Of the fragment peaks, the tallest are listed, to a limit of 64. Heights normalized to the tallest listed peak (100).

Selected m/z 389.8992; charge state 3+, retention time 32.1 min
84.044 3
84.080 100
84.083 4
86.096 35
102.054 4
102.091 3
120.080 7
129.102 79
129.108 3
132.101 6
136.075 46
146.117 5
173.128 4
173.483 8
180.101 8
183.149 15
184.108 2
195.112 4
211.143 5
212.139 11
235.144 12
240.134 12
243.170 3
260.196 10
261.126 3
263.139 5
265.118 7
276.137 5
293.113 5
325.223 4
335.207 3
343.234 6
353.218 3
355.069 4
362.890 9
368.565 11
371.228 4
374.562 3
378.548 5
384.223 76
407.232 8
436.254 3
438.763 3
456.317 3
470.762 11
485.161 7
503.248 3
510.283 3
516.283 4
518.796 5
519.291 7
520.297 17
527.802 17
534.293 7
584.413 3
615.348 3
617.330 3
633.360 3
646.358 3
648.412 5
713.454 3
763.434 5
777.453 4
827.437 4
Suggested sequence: KVYEKLM[Oxidation]KI [98%]
PTMs: oxidation on M7
Chemical formula: C54H94N12O14S
Monoisotopic mass: 1166.6733 Da
Mass error: +2.1 ppm
Share of listed intensity explained: 57%
Bonds covered: 7 of 8
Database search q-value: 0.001
Species: Homo sapiens
Measured neutral mass: 1166.676 Da
Peak annotations: [(84.080, "immonium K-NH3"), (384.223, "p-NH3+++"), (136.075, "immonium Y"), (86.096, "immonium L/I"), (520.297, "y8++"), (470.762, "y7++"), (368.565, "p-CH4SO+++"), (260.196, "y2+"), (407.232, "y3+"), (534.293, "int(YEKL)"), (132.101, "y1+"), (343.234, "y3-CH4SO+"), (211.143, "b2-NH3+"), (518.796, "b8++"), (648.412, "y5+"), (371.228, "int(EKL)"), (777.453, "y6+"), (102.054, "immonium E"), (713.454, "y6-CH4SO+"), (438.763, "y7-CH4SO++"), (510.283, "b8-NH3++"), (353.218, "int(EKL-H2O)"), (584.413, "y5-CH4SO+"), (503.248, "b4-NH3+"), (84.044, "immonium E-H2O"), (456.317, "y4-CH4SO+"), (243.170, "y2-NH3+")]

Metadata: Taxon: Homo sapiens. The sample: run type: fraction series; strain: SK-N-MC expressing HLA-A*02:01; material: cells; health: Ewing sarcoma; treatment: interferon gamma; dose: 100 IU/mL; time: 24 h; extract: HLA class I peptides (bb7.2 immunoprecipitation); fraction: 9. Measurement was carried out with no protease digestion. Recorded with HCD fragmentation (instrument: Orbitrap Fusion).